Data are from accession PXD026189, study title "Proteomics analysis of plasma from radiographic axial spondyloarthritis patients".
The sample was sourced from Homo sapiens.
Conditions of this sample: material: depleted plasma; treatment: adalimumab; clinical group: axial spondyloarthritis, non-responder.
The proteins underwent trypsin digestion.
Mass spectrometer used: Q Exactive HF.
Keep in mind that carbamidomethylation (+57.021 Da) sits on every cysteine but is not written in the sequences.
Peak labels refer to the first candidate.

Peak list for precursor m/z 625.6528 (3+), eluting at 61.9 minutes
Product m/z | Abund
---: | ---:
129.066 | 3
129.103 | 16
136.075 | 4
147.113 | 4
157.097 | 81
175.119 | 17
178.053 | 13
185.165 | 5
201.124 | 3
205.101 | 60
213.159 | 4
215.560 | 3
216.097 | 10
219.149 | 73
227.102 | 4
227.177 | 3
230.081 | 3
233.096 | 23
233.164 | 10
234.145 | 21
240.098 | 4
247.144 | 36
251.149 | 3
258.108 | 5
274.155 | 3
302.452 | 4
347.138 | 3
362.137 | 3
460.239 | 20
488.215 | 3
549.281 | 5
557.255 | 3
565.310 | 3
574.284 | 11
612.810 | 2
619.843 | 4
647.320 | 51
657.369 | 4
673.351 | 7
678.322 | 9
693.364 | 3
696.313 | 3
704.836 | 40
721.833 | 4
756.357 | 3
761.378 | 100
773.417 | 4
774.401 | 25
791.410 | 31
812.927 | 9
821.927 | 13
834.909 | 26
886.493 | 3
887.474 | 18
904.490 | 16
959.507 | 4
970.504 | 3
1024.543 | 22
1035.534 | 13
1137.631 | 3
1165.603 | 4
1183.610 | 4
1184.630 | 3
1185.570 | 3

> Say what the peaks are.
129.103 = y1-H2O, 147.113 = y1, 205.101 = a2, 233.096 = b2, 234.145 = y2, 362.137 = b3, 460.239 = y4, 557.255 = y5-NH3, 574.284 = y5, 619.843 = y11^2+, 673.351 = y6, 774.401 = y7, 812.927 = y14-H2O^2+, 821.927 = y14^2+, 887.474 = y8, 1024.543 = y9, 1137.631 = y10, 1185.570 = b10-NH3

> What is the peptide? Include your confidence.
1) TMEQFTIHLTVNPQ[Deamidated]SK | 98%

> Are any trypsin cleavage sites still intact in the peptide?
No missed sites.

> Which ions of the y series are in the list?
y1, y2, y4, y5, y6, y7, y8, y9, y10, y11 and y14.

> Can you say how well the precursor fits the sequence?
Calculated m/z: 625.6487; error: +6.5 ppm.

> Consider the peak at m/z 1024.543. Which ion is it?
Identity of m/z 1024.543: y9 - the last 9 residues (HLTVNPQSK), charge 1+.